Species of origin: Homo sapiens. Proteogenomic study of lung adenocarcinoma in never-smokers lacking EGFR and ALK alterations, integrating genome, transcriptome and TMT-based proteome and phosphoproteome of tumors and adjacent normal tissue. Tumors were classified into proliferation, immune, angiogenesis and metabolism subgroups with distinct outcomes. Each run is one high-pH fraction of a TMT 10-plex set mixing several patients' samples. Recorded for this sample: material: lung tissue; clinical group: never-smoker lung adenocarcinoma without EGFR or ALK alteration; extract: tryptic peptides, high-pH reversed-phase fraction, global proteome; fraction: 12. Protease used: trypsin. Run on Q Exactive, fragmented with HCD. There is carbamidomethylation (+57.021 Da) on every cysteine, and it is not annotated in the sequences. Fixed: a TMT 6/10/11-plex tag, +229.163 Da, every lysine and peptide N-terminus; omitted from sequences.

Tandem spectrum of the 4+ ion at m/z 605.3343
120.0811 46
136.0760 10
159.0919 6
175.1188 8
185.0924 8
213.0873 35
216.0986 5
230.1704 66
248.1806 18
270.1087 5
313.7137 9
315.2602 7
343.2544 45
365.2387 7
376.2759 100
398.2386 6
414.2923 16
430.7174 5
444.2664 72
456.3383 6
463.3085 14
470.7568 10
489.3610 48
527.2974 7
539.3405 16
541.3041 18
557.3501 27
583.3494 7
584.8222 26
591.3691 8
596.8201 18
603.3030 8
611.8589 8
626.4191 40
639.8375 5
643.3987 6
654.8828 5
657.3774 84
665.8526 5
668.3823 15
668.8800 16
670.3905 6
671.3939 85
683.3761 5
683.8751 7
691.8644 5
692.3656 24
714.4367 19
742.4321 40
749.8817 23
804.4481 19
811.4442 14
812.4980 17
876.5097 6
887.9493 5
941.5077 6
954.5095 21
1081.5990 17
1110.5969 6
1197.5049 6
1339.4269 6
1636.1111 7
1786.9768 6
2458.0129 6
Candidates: {"VDINAPDVGVQGPDWHLK": "99%"}
Molecular formula: C104[13C]8H174N26[15N]2O31
Mass error: -1.2 ppm
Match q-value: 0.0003
Measured neutral mass: 2417.308 Da
Fragment annotation:
m/z 159.0919: Imm-W
m/z 185.0924: internal PD-CO
m/z 213.0873: internal PD
m/z 230.1704: whole tag
m/z 270.1087: internal GPD
m/z 313.7137: y3++
m/z 376.2759: y1
m/z 398.2386: y4-NH3++
m/z 444.2664: b2
m/z 489.3610: y2
m/z 539.3405: b3-H2O
m/z 541.3041: y7++
m/z 557.3501: b3
m/z 596.8201: y8-NH3++
m/z 626.4191: y3
m/z 643.3987: a4
m/z 671.3939: b4
m/z 683.3761: y10++
m/z 683.8751: y10++ iso1
m/z 714.4367: a5
m/z 742.4321: b5
m/z 812.4980: y4
m/z 954.5095: b7
m/z 1081.5990: y7
m/z 1110.5969: b9